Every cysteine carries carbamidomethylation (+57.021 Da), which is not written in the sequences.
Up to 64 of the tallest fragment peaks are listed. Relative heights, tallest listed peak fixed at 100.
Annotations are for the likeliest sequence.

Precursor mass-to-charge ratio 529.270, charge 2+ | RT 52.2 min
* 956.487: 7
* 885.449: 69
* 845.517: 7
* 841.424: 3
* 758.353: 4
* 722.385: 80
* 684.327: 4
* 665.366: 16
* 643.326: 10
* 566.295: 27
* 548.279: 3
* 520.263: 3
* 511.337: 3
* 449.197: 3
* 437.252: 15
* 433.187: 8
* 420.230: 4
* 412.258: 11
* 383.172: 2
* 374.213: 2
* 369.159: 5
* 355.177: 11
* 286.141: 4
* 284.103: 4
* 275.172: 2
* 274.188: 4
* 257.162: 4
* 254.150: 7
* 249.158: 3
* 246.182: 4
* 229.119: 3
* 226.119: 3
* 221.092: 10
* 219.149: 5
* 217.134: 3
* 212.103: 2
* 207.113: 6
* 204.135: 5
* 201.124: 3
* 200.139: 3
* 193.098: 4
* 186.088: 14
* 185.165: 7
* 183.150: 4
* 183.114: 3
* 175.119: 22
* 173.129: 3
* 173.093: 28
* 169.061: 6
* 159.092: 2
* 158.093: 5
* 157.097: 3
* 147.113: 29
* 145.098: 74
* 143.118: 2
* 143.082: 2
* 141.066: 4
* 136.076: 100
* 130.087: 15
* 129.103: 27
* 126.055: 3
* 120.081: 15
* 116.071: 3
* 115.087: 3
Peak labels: 175.119 y1, 274.188 y2, 437.252 y3, 566.295 y4, 665.366 y5, 722.385 y6, 885.449 y7, 956.487 y8, 173.093 b2, 158.093 y1-17, 257.162 y2-17, 420.230 y3-17, 548.279 y4-18, 145.098 a2, 520.263 prec-18^2+, 129.103 int(GV-28), 157.097 int(GV), 193.098 int(YG-28), 201.124 int(VE-28), 221.092 int(YG), 229.119 int(VE), 286.141 int(GVE), 136.076 Imm-Y
What it could be:
- TAYGVEYVR, 0.99
Mods: none
Molecular formula: C48H72N12O15
Explained intensity: 69%
Backbone bonds with an ion: 8 of 8
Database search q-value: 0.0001
Observed mass: 1056.525 Da

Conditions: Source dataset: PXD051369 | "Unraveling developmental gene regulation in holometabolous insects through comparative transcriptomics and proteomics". Sampled organism(s): Bombyx mori. Proteins were cut into peptides with trypsin. Mass spectrometer Orbitrap Exploris 480, fragmentation HCD.